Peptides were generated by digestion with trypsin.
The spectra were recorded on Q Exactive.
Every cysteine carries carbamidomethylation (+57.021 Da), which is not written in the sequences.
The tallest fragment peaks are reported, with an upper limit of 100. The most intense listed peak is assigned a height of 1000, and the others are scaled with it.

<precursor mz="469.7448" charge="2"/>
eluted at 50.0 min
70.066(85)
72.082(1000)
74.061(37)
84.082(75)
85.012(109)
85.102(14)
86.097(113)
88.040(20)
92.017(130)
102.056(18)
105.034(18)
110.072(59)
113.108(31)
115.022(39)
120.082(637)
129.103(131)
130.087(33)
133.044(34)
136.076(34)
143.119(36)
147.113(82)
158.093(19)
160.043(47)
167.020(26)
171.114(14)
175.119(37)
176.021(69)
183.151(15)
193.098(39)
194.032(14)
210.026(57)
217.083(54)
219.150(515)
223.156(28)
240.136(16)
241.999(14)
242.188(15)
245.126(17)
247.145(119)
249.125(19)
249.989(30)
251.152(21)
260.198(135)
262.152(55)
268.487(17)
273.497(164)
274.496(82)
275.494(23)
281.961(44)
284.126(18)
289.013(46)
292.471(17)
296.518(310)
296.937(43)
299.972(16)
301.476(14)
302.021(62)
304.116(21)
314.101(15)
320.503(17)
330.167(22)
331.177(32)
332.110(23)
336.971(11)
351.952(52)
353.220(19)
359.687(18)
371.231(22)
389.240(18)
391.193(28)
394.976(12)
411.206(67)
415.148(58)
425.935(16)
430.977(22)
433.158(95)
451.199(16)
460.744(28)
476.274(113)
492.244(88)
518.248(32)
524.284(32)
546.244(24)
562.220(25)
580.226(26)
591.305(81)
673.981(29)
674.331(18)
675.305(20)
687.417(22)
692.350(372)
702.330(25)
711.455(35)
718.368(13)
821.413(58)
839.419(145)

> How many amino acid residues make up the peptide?
8 residues long.

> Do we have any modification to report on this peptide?
Modifications to report: none.

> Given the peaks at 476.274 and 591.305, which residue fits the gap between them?
The two peaks differ by 115.031; this matches aspartate (D), residue mass 115.027.

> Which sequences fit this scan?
{"VFTDSEIK": "99%"}

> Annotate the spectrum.
- y1, 147.113
- y2, 260.198
- y3, 389.240
- y4, 476.274
- y5, 591.305
- y6, 692.350
- y7, 839.419
- b2, 247.145
- y1-H2O, 129.103
- y1-NH3, 130.087
- y2-H2O, 242.188
- y3-H2O, 371.231
- y7-H2O, 821.413
- y7-H2O(2+), 411.206
- a2, 219.150
- p-H2O(2+), 460.744
- TD internal, 217.083
- FT internal, 249.125
- TDS internal, 304.116
- DSE-H2O internal, 314.101
- SEI internal, 330.167
- DSE internal, 332.110
- TDSE internal, 433.158
- immonium V, 72.082
- immonium T, 74.061
- immonium K-NH3, 84.082
- immonium L/I, 86.097
- immonium D, 88.040
- immonium E, 102.056
- immonium F, 120.082

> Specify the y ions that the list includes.
y1, y2, y3, y4, y5, y6 and y7.

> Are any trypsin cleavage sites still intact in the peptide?
None present.